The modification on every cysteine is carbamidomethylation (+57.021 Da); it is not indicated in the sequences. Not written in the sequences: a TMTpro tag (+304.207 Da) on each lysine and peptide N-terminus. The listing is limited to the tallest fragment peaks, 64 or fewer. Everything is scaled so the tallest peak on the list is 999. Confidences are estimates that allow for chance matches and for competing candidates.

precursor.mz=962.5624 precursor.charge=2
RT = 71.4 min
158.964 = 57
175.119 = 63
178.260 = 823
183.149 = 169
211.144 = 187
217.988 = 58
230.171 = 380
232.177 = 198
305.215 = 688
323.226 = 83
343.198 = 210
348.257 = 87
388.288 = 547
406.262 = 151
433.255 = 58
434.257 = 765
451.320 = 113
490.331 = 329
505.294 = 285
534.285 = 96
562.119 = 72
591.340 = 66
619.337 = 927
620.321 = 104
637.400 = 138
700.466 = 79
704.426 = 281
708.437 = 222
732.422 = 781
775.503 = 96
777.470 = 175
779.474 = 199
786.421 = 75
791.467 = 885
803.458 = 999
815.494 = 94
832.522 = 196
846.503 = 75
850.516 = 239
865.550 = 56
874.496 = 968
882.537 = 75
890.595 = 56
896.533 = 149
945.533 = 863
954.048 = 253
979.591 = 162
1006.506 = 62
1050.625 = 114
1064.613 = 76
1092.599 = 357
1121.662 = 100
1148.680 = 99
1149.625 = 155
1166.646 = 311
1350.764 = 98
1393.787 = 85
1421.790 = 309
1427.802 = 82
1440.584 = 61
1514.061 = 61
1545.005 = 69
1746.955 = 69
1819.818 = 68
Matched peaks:
  803.458 b5
  874.496 b6
  619.337 b3
  791.467 b10++
  945.533 b7
  732.422 b4
  434.257 b1
  305.215 whole tag
  1092.599 b8
  490.331 GK internal
  505.294 b2
  704.426 a4
  954.048 precursor-NH3++
  708.437 AFGK internal
  343.198 y3
  832.522 y5
  211.144 PI internal
  183.149 PI-CO internal
  979.591 y6
  1149.625 b9
  406.262 a1
  896.533 b12++
  637.400 FGK internal
  1050.625 y7
  1121.662 y8
  775.503 y4
  815.494 y5-NH3
  700.466 GKPI internal
  1064.613 a8
  846.503 a6
  591.340 a3
Likeliest peptide: EANLAAAFGKPIN, 0.99
PTMs: only the fixed ones
Molecular formula: C75[13C]14H144N18[15N]4O24
Monoisotopic mass: 1923.1075 Da
Error: +1.4 ppm
Intensity explained: 68%
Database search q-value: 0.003
Organism: Mus musculus
Measured neutral mass: 1923.110 Da
Cleavage: one end was not made by the enzyme

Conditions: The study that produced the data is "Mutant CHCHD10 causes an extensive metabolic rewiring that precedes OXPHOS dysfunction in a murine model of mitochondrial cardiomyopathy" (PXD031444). In terms of species, the sample is from Mus musculus. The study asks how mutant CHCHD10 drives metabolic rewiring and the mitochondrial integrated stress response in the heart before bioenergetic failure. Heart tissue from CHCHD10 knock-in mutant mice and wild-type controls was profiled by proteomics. Protein cleavage by trypsin. Tandem mass spectra were obtained on Orbitrap Fusion Lumos by means of HCD fragmentation.